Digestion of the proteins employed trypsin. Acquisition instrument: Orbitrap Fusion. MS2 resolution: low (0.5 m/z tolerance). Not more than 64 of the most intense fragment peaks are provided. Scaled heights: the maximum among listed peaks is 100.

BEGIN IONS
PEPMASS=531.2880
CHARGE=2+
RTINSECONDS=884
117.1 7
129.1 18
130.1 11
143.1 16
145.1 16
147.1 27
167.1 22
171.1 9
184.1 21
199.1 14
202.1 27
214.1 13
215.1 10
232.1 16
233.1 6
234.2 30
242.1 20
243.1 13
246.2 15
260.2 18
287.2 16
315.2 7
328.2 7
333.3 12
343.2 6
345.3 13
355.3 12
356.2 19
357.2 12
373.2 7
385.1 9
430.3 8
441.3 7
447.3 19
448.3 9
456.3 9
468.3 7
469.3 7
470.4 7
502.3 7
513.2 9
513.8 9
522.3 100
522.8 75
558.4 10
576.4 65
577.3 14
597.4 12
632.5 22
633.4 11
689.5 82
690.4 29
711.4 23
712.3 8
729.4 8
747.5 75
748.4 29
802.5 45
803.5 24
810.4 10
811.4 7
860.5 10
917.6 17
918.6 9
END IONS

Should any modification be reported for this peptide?
No reportable modification.

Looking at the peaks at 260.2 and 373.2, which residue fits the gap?
The interval measures 113.0 and matches leucine or isoleucine (L/I), residue mass 113.1.

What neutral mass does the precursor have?
(m/z − 1.00728) × 2 = 1060.561 Da.

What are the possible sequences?
  QMIIENVSK: firm, 99%

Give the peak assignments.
[(129.1, "y1-H2O"), (147.1, "y1"), (232.1, "a2"), (234.2, "y2"), (242.1, "b2-H2O"), (260.2, "b2"), (315.2, "y3-H2O"), (333.3, "y3"), (345.3, "a3"), (355.3, "b3-H2O"), (356.2, "b3-NH3"), (373.2, "b3"), (430.3, "y4-NH3"), (447.3, "y4"), (468.3, "b4-H2O"), (469.3, "b4-NH3"), (522.3, "parent-H2O²⁺"), (558.4, "y5-H2O"), (576.4, "y5"), (577.3, "y5+i"), (597.4, "b5-H2O"), (689.5, "y6"), (690.4, "y6+i"), (711.4, "b6-H2O"), (729.4, "b6"), (802.5, "y7"), (803.5, "y7+i"), (810.4, "b7-H2O")]

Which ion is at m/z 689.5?
m/z 689.5 is labelled y6, which refers to the last 6 residues (IENVSK), charge 1+.

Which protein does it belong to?
Uncharacterized protein (Nmar_1190, A9A5T1), residues 16 to 24.

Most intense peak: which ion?
m/z 522.3 = parent-H2O²⁺; the whole peptide after loss of water.